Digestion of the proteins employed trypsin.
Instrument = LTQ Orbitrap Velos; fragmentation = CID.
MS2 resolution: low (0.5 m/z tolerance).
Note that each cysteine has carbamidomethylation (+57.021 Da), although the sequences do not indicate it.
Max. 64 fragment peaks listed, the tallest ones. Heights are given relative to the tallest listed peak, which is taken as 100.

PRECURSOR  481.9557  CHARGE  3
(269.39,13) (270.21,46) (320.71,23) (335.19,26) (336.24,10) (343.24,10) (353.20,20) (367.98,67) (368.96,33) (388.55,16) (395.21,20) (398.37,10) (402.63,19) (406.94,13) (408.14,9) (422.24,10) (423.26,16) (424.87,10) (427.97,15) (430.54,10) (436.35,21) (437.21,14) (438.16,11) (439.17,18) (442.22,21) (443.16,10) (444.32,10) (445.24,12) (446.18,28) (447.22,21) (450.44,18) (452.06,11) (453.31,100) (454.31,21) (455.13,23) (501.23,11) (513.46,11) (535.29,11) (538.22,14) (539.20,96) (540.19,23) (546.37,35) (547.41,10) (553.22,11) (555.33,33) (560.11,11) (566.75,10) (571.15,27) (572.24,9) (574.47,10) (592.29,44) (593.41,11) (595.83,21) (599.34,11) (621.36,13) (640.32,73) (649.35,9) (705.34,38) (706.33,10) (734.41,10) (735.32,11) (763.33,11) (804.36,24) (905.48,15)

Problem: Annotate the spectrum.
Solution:
ion	m/z
b8++	453.31
y5	539.20
y6	640.32
y5++	270.21
b5	592.29
b6	705.34
y10++	555.33
b3	335.19
b7	804.36
y6++	320.71
y5 isotope	540.19
y4	442.22
b6++	353.20
b7++	402.63
b8	905.48
b5 isotope	593.41
b6 isotope	706.33
y3	343.24

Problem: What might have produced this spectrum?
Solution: {"K(+8)VVPCLVTPVTGR(+10)": "99%"}

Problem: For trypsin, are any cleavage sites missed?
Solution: Zero missed sites.

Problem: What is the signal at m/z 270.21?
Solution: The ion at m/z 270.21 is y5++, corresponding to the last 5 residues (PVTGR), charge 2+.

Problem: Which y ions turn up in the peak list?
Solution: y3, y4, y5, y6 and y10.

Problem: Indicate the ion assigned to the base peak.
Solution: At m/z 453.31 the ion is b8++, which denotes the first 8 residues (KVVPCLVT), charge 2+.